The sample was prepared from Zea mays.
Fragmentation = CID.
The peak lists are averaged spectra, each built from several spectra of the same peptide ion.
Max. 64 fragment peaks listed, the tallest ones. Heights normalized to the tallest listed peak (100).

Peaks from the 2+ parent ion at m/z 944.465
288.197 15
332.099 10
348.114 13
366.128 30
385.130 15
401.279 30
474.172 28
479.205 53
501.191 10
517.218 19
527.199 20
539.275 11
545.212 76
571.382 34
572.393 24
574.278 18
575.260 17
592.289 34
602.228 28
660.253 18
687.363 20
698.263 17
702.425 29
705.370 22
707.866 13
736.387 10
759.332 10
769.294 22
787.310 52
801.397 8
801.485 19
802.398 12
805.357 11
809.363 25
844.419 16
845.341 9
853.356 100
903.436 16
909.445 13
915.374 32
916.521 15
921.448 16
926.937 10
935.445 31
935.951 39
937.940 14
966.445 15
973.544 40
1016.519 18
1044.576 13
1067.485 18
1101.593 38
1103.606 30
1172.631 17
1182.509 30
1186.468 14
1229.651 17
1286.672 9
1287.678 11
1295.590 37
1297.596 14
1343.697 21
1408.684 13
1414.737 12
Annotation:
545.212 → b6
787.310 → b10
973.544 → y9
935.951 → prec-NH3++
1101.593 → y11
571.382 → y5
915.374 → b12
935.445 → prec-H2O++
401.279 → y3
702.425 → y6
474.172 → b5
602.228 → b7
572.393 → y5 isotope
769.294 → b10-H2O
1343.697 → y15
527.199 → b6-H2O
517.218 → a6
801.485 → y7
1172.631 → y12
698.263 → b9-H2O
1229.651 → y13
844.419 → y19++
288.197 → y2
916.521 → y8
385.130 → b4-H2O
1186.468 → b15
707.866 → y16++
1044.576 → y10
1414.737 → y16
1287.678 → y14 isotope
332.099 → ESD internal
1286.672 → y14
Best hit: AESDAAGGGAGAGDVMGLLLR
Confidence: high
Other possibilities: -
Mods: none
Formula: C77H130N24O29S
Calculated mass: 1886.9156 Da
Explained intensity: 53%
Stretches of unproven order: A1-E2, S3-A5, G17-L18, L20-R21